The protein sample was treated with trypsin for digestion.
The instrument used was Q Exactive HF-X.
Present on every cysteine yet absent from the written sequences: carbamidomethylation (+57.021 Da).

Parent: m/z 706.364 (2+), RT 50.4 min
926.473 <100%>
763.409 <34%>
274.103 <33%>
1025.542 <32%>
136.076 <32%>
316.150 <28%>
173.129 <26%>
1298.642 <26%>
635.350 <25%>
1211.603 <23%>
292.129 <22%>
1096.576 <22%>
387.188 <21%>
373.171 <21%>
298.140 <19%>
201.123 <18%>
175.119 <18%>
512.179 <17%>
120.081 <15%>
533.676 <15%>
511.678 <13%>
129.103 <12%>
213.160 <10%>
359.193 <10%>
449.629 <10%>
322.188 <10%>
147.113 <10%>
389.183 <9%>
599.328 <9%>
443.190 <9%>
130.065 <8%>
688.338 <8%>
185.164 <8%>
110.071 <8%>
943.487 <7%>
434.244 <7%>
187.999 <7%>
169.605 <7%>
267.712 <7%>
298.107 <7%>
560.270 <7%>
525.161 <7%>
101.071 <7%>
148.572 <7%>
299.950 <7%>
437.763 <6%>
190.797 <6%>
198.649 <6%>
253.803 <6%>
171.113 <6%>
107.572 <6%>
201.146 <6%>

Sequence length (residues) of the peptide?
Residue count: 12.

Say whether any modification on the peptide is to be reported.
No, none.

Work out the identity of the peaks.
| m/z | ion |
|---|---|
| 175.119 | y1 +R |
| 322.188 | y2 +F |
| 635.350 | y5 +AEL |
| 763.409 | y6 +Q |
| 926.473 | y7 +Y |
| 1025.542 | y8 +V |
| 1096.576 | y9 +A |
| 1211.603 | y10 +D |
| 1298.642 | y11 +S |
| 201.123 | b2 +IS |
| 316.150 | b3 +D |
| 387.188 | b4 +A |
| 298.140 | b3-H2O |
| 173.129 | a2 |
| 359.193 | a4 |
| 171.113 | int. AV |
| 274.103 | int. SDA |
| 292.129 | int. YQ |
| 373.171 | int. SDAV |
| 101.071 | immonium Q |
| 120.081 | immonium F |
| 136.076 | immonium Y |

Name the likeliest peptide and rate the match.
ISDAVYQAELFR (almost certain)

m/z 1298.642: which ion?
m/z 1298.642, ion y11, the last 11 residues (SDAVYQAELFR), charge 1+.

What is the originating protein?
GDP-polyphosphate phosphotransferase (ppk2, O05877, Mycobacterium tuberculosis), residues 33 to 44.

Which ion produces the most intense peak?
The peak at m/z 926.473 is assigned to y7, which represents the last 7 residues (YQAELFR), charge 1+.